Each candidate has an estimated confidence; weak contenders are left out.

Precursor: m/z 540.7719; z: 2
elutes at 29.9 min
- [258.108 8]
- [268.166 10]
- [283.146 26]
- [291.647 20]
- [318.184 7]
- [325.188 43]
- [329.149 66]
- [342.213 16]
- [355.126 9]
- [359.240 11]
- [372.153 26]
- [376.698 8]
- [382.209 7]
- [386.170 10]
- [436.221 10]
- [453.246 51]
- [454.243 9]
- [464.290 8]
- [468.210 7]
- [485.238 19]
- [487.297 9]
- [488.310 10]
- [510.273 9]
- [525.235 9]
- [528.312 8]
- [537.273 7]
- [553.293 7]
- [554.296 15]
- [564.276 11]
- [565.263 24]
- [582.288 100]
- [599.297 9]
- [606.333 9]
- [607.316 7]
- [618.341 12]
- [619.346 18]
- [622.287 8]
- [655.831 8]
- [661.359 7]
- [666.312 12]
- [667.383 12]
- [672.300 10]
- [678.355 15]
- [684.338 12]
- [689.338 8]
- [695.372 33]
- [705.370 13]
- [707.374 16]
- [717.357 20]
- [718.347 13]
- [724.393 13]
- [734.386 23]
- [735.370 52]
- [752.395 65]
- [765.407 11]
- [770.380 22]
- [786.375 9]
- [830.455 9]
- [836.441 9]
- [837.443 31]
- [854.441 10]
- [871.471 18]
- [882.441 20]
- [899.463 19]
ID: PINQELGFY
Estimated probability: 99%
Modifications: none
Molecular formula: C51H73N11O15
Calculated mass: 1079.5288 Da
Share of listed intensity explained: 55%
Species: Myxococcus xanthus
Termini: one end was not made by the enzyme
Residues whose order the peaks leave open: P1-N3
Matched peaks:
258.108 → int QE
318.184 → int LGF
325.188 → b3
329.149 → y2
372.153 → int NQE
386.170 → y3
436.221 → b4-NH3
453.246 → b4
485.238 → int INQE
554.296 → a5
564.276 → b5-H2O
565.263 → b5-NH3
582.288 → b5
695.372 → b6
734.386 → b7-H2O
735.370 → b7-NH3
752.395 → b7
871.471 → a8
882.441 → b8-NH3
899.463 → b8

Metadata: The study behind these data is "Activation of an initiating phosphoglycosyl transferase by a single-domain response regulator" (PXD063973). Taxonomy: Myxococcus xanthus DK 1622. Conditions of this sample: strain: DK1622 background; material: cells. Peptides were produced with trypsin as the protease. Acquired on Orbitrap Exploris 480 with HCD.